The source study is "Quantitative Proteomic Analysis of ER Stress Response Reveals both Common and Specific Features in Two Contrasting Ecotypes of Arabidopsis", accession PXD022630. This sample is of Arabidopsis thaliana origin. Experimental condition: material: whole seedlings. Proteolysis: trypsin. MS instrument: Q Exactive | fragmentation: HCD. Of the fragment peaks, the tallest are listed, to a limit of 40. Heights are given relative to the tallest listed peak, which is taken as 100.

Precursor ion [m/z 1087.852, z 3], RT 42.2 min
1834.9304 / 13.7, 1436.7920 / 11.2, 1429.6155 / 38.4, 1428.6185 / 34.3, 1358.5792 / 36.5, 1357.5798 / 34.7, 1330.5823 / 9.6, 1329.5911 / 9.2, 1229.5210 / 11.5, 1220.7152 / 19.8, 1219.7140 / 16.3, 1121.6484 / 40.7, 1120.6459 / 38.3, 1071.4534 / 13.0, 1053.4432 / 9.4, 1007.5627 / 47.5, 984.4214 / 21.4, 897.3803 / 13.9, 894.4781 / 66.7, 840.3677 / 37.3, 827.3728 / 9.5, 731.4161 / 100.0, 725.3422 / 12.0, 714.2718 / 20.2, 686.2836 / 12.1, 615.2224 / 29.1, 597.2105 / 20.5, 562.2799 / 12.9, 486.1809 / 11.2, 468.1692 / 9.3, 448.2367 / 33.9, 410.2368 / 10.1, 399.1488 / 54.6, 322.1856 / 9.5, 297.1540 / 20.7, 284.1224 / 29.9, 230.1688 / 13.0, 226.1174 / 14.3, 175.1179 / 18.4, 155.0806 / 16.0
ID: (tmt)-W(diox)NYDGSSTGQAPGEDSEVILYPQAIFR
Conf.: 0.90
Formula: C142[13C]4H214N35[15N]O49 | Matched intensity: 89% | Precursor neutral mass: 3260.534 Da
Explained peaks: 731.4161 is y6, 894.4781 is y7, 399.1488 is PGED internal, 1007.5627 is y8, 1121.6484 is y9 13C, 1429.6155 is b11 13C, 1120.6459 is y9, 840.3677 is b4, 1358.5792 is b10 13C, 1357.5798 is b10, 1428.6185 is b11, 448.2367 is b1, 284.1224 is PGE internal, 615.2224 is PGEDSE internal, 984.4214 is b6, 297.1540 is QAP internal, 1220.7152 is y10 13C, 175.1179 is y1, 1219.7140 is y10, 155.0806 is PG internal, 226.1174 is PQ internal, 230.1688 is tag ion, 1071.4534 is b7, 562.2799 is b2, 725.3422 is b3, 1229.5210 is b9, 486.1809 is PGEDS internal, 410.2368 is PQAI internal, 1330.5823 is a10 13C, 322.1856 is y2, 1053.4432 is b7-H2O, 1329.5911 is a10